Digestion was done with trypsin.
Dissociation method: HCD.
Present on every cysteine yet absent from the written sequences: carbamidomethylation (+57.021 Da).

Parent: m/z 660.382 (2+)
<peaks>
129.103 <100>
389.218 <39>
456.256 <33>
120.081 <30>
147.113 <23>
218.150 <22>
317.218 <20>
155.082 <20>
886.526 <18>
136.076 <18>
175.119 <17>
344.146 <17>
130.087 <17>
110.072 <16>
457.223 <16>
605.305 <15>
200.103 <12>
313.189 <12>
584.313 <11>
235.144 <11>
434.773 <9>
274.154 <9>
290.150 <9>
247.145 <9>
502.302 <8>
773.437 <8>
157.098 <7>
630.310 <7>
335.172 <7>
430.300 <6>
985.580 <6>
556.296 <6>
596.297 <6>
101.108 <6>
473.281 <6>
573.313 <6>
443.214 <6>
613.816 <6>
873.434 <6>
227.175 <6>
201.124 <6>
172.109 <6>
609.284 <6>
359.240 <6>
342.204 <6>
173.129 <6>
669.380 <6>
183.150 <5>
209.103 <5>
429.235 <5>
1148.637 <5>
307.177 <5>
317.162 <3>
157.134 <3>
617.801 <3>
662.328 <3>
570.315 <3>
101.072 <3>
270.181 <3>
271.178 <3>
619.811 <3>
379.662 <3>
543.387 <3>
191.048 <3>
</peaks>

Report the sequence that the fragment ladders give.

The precursor ion (m/z 660.382, charge 2+) has a neutral mass of 1318.749 Da.

y ladder from the C-terminus, baseline water + proton = 19.018:
y1 147.113: +128.095 = K
y2 218.150: +71.037 = A
y3 317.218: +99.068 = V
y4 430.300: +113.082 = L/I
y5 543.387: +113.087 = L/I
y7 773.437: +230.050 = possibly D + D
y8 886.526: +113.089 = L/I
y9 985.580: +99.054 = V
Gap from the last y ion to MH+: 334.18 = an unread stretch

In the b series, reading runs from the N-terminus and begins at a proton (1.007):
b1 172.109: +171.102 = K with the terminal +43.01
b2 335.172: +163.063 = Y

Putting the steps together: [Carbamyl]-KYVL(230.050 Da)LLVAK. This is not a full sequence. I and L are not distinguished.

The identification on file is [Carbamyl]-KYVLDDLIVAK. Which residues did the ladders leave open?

DD weighs 230.054, for the gap of 230.050.
Its calculated mass is 1318.750 Da, and the precursor gives 1318.749.

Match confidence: near certain, 99%
Peak annotations: K immonium at 101.108, y1-H2O at 129.103, y1-NH3 at 130.087, Y immonium at 136.076, y1 at 147.113, b1 at 172.109, y2-NH3 at 201.124, y2 at 218.150, a2 at 307.177, b2-H2O at 317.162, y3 at 317.218, b2 at 335.172, internal DLI at 342.204, internal LDD at 344.146, y4 at 430.300, internal VLDD at 443.214, y5 at 543.387, y7 at 773.437, b7-NH3 at 873.434, y8 at 886.526, y9 at 985.580